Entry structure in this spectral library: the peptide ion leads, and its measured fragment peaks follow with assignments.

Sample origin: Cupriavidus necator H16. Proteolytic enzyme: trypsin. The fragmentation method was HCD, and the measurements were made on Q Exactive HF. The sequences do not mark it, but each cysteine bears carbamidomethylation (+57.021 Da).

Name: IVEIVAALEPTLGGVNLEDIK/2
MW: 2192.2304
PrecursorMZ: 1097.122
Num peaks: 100
175.119 27
185.165 56 a2
213.160 122 b2
227.176 29
228.134 22 NL internal
229.118 44 VE internal
242.150 25 VAA internal
243.134 44 EI internal
244.093 21
256.166 21 AAL internal
260.197 31 y2
284.197 26 IVA internal
286.140 41
304.166 24
342.202 352 b3
355.234 59 IVAA internal
357.176 36 NLE internal
375.223 32 y3
385.208 33 AALE internal
413.240 80 EIVA internal
427.291 55 a4
441.271 91 VEIV internal
454.302 22
455.286 169 b4
466.267 23
468.318 48
476.249 20
484.277 131
498.292 28
504.271 35 y4
512.309 104
525.305 21 PTLGGV internal
526.324 77
554.356 83 b5
557.340 47
569.365 25
580.372 21
583.345 153
597.360 191
607.830 21
617.349 25 y5
625.392 134 b6
651.410 24
668.438 28 a7
688.378 45
696.429 280 b7
710.445 73
712.388 24
726.403 83
731.393 118 y6
752.431 29
768.452 19
789.426 40
798.398 22
799.471 38
809.514 82 b8
825.472 66
830.462 24 y7
839.489 48
863.463 25
881.473 36
887.484 67 y8
898.534 22
938.560 44 b9
944.505 186 y9
978.480 21
989.541 22
996.500 127
1014.030 27
1057.592 52 y10
1099.084 44
1099.586 67
1109.586 42
1125.538 22
1134.605 44
1158.644 30 y11
1208.137 69
1214.654 136
1237.680 50 y12-H2O
1238.656 58 y12-NH3
1255.690 999 y12
1264.685 27
1293.192 120
1306.720 25
1343.698 25
1348.711 27
1357.220 59
1357.722 114
1358.748 31
1366.723 112 y13-H2O
1384.733 320 y13
1392.750 73
1421.746 25
1466.273 26
1497.817 226 y14
1568.855 172 y15
1639.891 166 y16
1738.963 61 y17
2074.075 21
2075.074 30
Probability correct: 99%

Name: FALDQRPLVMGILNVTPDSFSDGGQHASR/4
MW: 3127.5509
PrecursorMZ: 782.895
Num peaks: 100
215.139 55
219.113 246 b2
227.103 63
227.139 75
227.175 87 IL internal
228.134 189 LN internal
231.098 115
232.141 101
242.150 106
255.134 55
262.151 98 y2
298.176 55 VTP internal
299.172 59
300.120 96 PDS internal
310.214 70 PLV internal
315.166 99 NVT internal
319.111 59
327.203 73 LNV internal
333.188 123 y3
356.677 62 y7(2+)
454.201 56 y13(3+)
457.269 71
470.243 96 y4
471.265 72 b8(2+)
520.799 101 b9(2+)
574.758 123 y11(2+)
614.830 338 b11(2+)
632.271 67 y12(2+)
645.870 127
649.246 87 PDSFSD internal
657.379 78
671.371 160 b12(2+)
671.792 156 y13-H2O(2+)
680.798 999 y13(2+)
690.337 63
690.837 67
712.348 328 y7
722.308 68
731.321 618 y14(2+)
731.385 72 b6
735.364 68
769.348 123
775.410 65
778.380 56
778.889 67
780.855 98 y15(2+)
786.429 80
800.473 118
827.377 197 y8
829.369 63 y16-NH3(2+)
834.479 76
837.878 133 y16(2+)
864.405 146
868.409 104
889.467 60
894.419 109 y17(2+)
896.492 93
897.463 63
901.426 88
914.407 372 y9
941.521 111 b8
950.933 64
953.509 55
963.477 64
970.026 148
977.491 134
990.495 55
1002.457 63
1009.506 81
1010.546 93
1012.584 57
1026.023 97
1026.530 196
1032.462 69
1036.552 88
1037.543 105
1040.591 210 b9
1046.037 92
1055.078 256
1061.465 140
1062.051 89
1074.554 58
1090.583 84
1123.640 98
1148.508 222 y11
1171.632 129 b10
1228.651 469 b11
1231.133 64
1231.644 124
1249.698 57
1263.532 117 y12
1292.629 57
1313.744 102 a12
1341.738 267 b12
1360.589 793 y13
1379.659 68
1380.674 85
1454.816 66 b13
1455.818 68 b13 iso1
1461.638 171 y14
Probability correct: 99%

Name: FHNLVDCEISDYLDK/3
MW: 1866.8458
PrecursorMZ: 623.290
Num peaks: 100
129.102 153 y1-H2O
130.087 101 y1-NH3
133.043 134 imm C(cam)
133.061 88
136.076 660 imm Y
141.102 106
143.118 115
147.113 163 y1
155.082 71
157.134 71
159.077 54
159.092 49
169.097 69
169.134 67
171.113 109
173.129 61 IS-CO internal
175.119 143
185.165 139 LV-CO internal
187.144 49
197.129 91
199.072 111
199.181 57
200.140 49 NL-CO internal
201.124 57 IS internal
211.445 110
213.160 113 LV internal
215.139 182 EI-CO internal
217.082 77
228.134 132 NL internal
243.134 170 EI internal
244.166 82
249.160 77
262.140 265 y2
265.119 49
272.173 83
276.065 73 DC internal
283.145 164
285.134 217 b2
290.081 74 CE internal
292.171 93
313.151 58
318.182 55
327.203 50 NLV internal
349.198 169
363.682 60 b6(2+)
366.130 145 SDY internal
375.224 100 y3
392.182 70 DYL internal
399.178 222 b3
405.108 91 DCE internal
411.192 50
429.198 53
459.254 79
475.263 53
479.216 60 ISDY internal
501.267 79
512.262 264 b4
515.795 55
526.282 53
538.288 196 y4
583.335 54 a5
600.336 94
611.332 225 b5
613.329 49
615.788 66
640.843 111
653.314 162 y5
669.355 186
670.299 72
671.327 81
690.342 70
697.387 425
719.888 72
725.897 96
726.352 265 b6
728.372 53
740.347 999 y6
747.395 70
773.447 139
778.900 53
779.403 77
795.380 72
800.332 146
803.414 55
828.429 54
831.435 187
853.431 442 y7
874.463 50
886.385 113 b7
908.472 87
910.510 85
924.421 57
930.506 132
952.516 58
964.465 54 y8-H2O
982.476 119 y8
998.410 58 b8-NH3
1015.428 280 b8
1023.595 50
1076.563 49
Probability correct: 99%

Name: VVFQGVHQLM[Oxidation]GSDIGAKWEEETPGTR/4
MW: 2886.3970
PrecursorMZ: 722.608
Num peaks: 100
199.144 636 b2
200.103 75
203.085 53
210.251 111
210.262 82
213.087 65
219.149 56
221.129 105
242.150 48 QL internal
249.123 61
259.108 76
276.134 174 FQ internal
294.181 50
329.145 49
333.155 94 FQG internal
346.212 57 b3
385.135 87
400.182 52
404.229 61
413.215 47 y4-NH3
422.214 60 QGVH internal
430.241 316 y4
432.224 54 VFQG internal
459.268 92
531.290 244 b5
569.282 58
572.352 92
576.299 87
608.774 54
613.305 52
616.319 60
616.799 156 y10(2+)
622.312 927
652.318 80 y11(2+)
660.330 187 y6
680.828 237 y12(2+)
685.435 83
689.383 50
697.340 98
702.337 51
732.022 65
734.361 64
735.363 67
737.370 428 y13(2+)
750.034 50
753.354 201 y20(3+)
756.038 59
760.421 125
784.053 99
789.372 256 y7
794.883 98 y14(2+)
795.382 107 y14(2+) iso1
799.715 60
805.381 290 y22(3+)
810.429 96
821.067 93
836.397 49
842.066 83
842.400 368
848.071 72 y23(3+)
848.405 148 y23(3+) iso1
854.932 48
859.490 59
866.911 229 y16(2+)
870.087 53
875.762 322
885.409 78
886.937 47
891.090 78
891.421 191
897.095 999 y24(3+)
908.429 62 y17-CH4SO(2+)
908.781 64
909.439 89
918.417 409 y8
930.116 189 y25(3+)
933.489 91
940.430 120 y17(2+)
951.456 51
957.461 53
964.972 62 y18-CH4SO(2+)
982.509 52
996.972 159 y18(2+)
1031.539 91
1052.494 54 y19-NH3(2+)
1061.000 72 y19(2+)
1061.501 140 y19(2+) iso1
1097.523 115 y20-CH4SO(2+)
1104.496 703 y9
1129.528 175 y20(2+)
1146.571 85
1152.545 56
1195.632 49
1207.569 71 y22(2+)
1216.540 140
1232.591 115 y10
1243.617 221
1329.623 70
1360.648 94 y12
1457.683 102
Probability correct: 99%